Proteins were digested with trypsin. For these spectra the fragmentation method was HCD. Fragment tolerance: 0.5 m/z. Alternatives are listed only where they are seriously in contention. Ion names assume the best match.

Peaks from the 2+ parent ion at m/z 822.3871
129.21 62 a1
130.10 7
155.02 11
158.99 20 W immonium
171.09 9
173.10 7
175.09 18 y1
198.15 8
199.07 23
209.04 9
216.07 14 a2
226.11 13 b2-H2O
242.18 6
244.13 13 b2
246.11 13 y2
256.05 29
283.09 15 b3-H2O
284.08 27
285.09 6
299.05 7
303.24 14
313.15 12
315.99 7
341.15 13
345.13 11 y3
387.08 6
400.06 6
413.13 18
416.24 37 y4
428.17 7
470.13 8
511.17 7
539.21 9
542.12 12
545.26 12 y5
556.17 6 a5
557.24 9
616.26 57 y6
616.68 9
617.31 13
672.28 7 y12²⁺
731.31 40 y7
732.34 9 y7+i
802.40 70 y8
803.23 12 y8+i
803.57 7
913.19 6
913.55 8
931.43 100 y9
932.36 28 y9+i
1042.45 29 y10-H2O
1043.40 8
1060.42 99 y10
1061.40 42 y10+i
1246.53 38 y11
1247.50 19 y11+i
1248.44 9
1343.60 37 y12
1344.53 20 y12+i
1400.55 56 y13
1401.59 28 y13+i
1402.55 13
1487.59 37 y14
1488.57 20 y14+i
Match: [+57.0215]-VSGPWEEADAEAVAR
Reliability: 0.85
Other candidates: -
Mods: carbamidomethylation on the N-terminus
Chemical formula: C70H106N20O26
Theoretical neutral mass: 1642.7587 Da
Error: +0.6 ppm
Intensity explained: 74%
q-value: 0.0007
Precursor neutral mass: 1642.760 Da